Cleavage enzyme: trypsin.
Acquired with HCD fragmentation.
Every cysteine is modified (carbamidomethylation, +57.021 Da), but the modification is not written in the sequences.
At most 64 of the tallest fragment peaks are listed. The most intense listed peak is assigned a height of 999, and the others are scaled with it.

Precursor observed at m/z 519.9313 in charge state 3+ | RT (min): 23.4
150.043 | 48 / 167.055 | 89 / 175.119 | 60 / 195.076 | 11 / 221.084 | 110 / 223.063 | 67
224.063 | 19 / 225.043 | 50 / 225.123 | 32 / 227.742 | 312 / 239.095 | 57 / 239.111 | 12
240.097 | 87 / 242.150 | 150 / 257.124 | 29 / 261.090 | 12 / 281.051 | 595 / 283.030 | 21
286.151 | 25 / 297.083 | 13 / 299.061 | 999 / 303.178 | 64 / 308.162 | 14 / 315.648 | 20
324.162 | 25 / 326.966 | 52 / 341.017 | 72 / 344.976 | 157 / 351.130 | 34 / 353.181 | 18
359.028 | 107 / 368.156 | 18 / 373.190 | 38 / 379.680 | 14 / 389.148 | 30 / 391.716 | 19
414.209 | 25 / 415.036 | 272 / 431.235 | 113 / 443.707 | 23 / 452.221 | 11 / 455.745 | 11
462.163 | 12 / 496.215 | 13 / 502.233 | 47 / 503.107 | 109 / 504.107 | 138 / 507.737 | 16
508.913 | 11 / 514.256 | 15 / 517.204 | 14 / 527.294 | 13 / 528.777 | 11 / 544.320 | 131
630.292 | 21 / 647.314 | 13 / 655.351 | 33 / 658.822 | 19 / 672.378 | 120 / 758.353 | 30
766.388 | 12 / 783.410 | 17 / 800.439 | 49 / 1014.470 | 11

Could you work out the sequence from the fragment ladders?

For the precursor at m/z 519.9313 in charge state 3+, the neutral mass is 1556.772 Da.

The y ladder begins at 19.018 (water plus a proton) and is read from the C-terminus:
y1 175.119: +156.101 = R
y2 303.178: +128.059 = Q
y3 431.235: +128.057 = Q
y4 544.320: +113.085 = L/I
y5 672.378: +128.058 = Q
y6 800.439: +128.061 = Q
The whole peptide (MH+) lies 757.34 above the last y ion, matching residues left unassigned

b series, N-terminal end first, starting from the mass of a proton (1.007):
b2 242.150: +241.143 = a gap (could be L/I + Q, in either order)
b3 373.190: +131.040 = M
b4 502.233: +129.043 = E
b5 630.292: +128.059 = Q
b6 758.353: +128.061 = Q
b8 1014.470: +256.117 = possibly Q + Q

Partial sequence: [241.143 Da]MEQQQQLQQR. L stands for leucine or isoleucine, which have the same mass.

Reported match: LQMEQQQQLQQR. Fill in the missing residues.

LQ weighs 241.143, for the gap of 241.143.
Peptide mass: 1556.773 Da (calculated).

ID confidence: 99%
Interpreted peaks:
- b(2), 242.150
- y(4), 544.320
- y(5), 672.378
- y(3), 431.235
- y(2), 303.178
- y(1), 175.119
- y(6), 800.439
- b(4), 502.233
- b(3), 373.190
- y(5)-NH3, 655.351
- b(2)-NH3, 225.123
- QME internal, 389.148
- b(6), 758.353
- y(3)-NH3, 414.209
- y(2)-NH3, 286.151
- b(5), 630.292
- y(10)++, 658.822
- y(6)-NH3, 783.410
- parent-NH3+++, 514.256
- QMEQ internal, 517.204
- y(4)-NH3, 527.294
- y(8)++, 528.777
- b(8), 1014.470